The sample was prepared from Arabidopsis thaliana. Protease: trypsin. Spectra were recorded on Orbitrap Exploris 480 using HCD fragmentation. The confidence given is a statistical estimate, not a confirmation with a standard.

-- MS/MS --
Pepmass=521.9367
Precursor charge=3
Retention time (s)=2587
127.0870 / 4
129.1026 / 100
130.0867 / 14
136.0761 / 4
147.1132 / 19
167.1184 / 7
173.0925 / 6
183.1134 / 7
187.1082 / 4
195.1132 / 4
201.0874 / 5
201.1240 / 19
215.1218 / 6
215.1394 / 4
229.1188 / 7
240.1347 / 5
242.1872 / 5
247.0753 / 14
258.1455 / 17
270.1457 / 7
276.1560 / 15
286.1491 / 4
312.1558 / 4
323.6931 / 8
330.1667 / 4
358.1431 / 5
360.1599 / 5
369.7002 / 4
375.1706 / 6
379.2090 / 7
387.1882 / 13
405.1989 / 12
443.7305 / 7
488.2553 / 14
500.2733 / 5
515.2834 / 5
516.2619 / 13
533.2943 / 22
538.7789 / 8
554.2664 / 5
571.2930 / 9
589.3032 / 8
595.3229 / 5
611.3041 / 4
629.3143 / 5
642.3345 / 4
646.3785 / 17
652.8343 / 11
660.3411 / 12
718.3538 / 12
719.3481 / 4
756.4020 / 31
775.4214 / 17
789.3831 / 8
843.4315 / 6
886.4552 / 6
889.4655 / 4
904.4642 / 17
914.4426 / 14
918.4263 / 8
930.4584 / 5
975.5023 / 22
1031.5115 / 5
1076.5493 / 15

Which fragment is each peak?
147.1132  y1
276.1560  y2
405.1989  y3
533.2943  y4
646.3785  y5
323.6931  y5 2+
775.4214  y6
904.4642  y7
975.5023  y8
1076.5493  y9
538.7789  y9 2+
595.3229  y10 2+
652.8343  y11 2+
718.3538  y12 2+
375.1706  b3
488.2553  b4
589.3032  b5
660.3411  b6
789.3831  b7
918.4263  b8
1031.5115  b9
516.2619  b9 2+
129.1026  y1-H2O
130.0867  y1-NH3
258.1455  y2-H2O
387.1882  y3-H2O
515.2834  y4-H2O
379.2090  y6-H2O 2+
886.4552  y7-H2O
443.7305  y7-H2O 2+
358.1431  b3-NH3
571.2930  b5-H2O
286.1491  b5-H2O 2+
642.3345  b6-H2O
173.0925  internal TA
201.0874  internal AE
201.1240  internal DL-CO
215.1394  internal LT
229.1188  internal DL
242.1872  internal LK
247.0753  internal MD
312.1558  internal DLT-H2O
330.1667  internal DLT
360.1599  internal MDL
500.2733  internal EELK

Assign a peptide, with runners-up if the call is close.
1. KMDLTAEELKEEK | 99%

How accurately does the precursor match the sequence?
The calculated m/z is 521.9360, so the error is +1.3 ppm.

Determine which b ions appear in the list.
b3, b4, b5, b6, b7, b8 and b9.